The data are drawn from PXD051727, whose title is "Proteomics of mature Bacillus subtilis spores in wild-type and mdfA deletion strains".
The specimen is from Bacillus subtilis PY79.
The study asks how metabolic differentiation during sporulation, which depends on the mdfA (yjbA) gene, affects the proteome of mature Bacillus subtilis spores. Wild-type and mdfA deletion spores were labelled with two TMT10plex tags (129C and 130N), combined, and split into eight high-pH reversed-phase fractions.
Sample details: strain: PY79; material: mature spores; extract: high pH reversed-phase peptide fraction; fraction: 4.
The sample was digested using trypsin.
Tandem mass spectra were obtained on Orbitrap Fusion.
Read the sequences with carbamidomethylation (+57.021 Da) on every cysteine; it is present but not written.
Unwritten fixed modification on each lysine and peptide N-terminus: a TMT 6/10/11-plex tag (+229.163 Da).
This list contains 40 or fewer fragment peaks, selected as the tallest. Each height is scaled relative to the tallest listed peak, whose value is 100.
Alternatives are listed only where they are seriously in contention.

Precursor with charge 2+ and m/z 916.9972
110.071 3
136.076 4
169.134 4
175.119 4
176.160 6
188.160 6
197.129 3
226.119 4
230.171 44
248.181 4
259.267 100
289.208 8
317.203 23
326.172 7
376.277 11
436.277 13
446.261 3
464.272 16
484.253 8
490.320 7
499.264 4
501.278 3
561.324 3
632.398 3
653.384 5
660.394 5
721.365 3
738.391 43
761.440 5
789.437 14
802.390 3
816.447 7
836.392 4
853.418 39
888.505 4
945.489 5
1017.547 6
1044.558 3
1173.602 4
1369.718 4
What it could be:
1. SFPVEVEYYNK - 99%
Molecular formula: C81[13C]8H131N15[15N]2O24
Calculated mass: 1831.9762 Da
Precursor mass error: +2.0 ppm
Matched intensity: 46%
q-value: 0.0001
Source protein: CdaA regulatory protein CdaR (cdaR, O34659)
Location: 142-152
Species: Bacillus subtilis
Stretches of unproven order: none
Peak assignments:
ion	m/z
immonium Y	136.076
whole tag	230.171
a1	289.208
b1	317.203
int. PVE	326.172
y1	376.277
a2	436.277
b2-H2O	446.261
b2	464.272
y2	490.320
b3	561.324
a4	632.398
y3	653.384
b4	660.394
a5	761.440
b5	789.437
y4	816.447
b6	888.505
y5	945.489
b7	1017.547
y6	1044.558
y7	1173.602
y9	1369.718